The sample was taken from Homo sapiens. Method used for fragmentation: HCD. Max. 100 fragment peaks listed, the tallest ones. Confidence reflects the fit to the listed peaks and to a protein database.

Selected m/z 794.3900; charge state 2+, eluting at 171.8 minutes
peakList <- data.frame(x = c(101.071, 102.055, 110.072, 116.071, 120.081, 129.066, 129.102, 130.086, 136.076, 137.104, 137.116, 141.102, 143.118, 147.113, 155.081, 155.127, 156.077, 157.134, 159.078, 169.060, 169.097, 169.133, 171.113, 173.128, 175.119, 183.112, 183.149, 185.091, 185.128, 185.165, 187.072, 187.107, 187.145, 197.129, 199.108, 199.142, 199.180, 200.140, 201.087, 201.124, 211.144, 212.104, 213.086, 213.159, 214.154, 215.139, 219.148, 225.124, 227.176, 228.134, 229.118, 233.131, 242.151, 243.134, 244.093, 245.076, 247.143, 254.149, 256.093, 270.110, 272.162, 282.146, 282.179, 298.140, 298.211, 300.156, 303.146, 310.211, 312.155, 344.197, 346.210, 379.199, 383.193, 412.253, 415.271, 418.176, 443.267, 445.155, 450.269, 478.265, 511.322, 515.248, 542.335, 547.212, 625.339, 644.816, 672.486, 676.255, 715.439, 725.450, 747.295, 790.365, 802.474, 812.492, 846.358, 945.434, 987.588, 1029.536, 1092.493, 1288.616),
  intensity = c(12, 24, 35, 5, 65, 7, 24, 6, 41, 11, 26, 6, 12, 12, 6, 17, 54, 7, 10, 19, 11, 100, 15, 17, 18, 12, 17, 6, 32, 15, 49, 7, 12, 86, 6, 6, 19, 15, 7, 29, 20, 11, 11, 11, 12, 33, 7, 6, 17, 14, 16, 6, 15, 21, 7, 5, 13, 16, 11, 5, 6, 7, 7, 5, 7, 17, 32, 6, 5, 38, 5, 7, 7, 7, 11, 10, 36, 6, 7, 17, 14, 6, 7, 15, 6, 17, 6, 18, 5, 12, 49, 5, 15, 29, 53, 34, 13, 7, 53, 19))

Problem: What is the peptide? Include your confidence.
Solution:
* EGLPVFVVAEEDFH | 99%

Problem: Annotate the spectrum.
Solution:
mz,ion
120.081,immonium F
156.077,y(1)
846.358,y(7)
1092.493,y(9)
187.072,b(2)
747.295,y(6)
344.197,PVF internal
443.267,PVFV internal
110.072,immonium H
945.434,y(8)
303.146,y(2)
102.055,a(1)
169.060,b(2)-H2O
1288.616,y(11)
676.255,y(5)
644.816,y(11) 2+
300.156,b(3)
478.265,b(5)-H2O
547.212,y(4)
418.176,y(3)
159.078,a(2)
379.199,b(4)-H2O
282.146,b(3)-H2O
542.335,PVFVV internal
272.162,a(3)
310.211,LPV internal
445.155,AEED internal
625.339,b(6)-H2O

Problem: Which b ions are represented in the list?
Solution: b2 and b3.

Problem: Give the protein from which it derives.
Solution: A-kinase anchor protein 13 (AKAP13, Q12802), residues 77 to 90.

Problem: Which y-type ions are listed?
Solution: y1, y2, y3, y4, y5, y6, y7, y8, y9 and y11.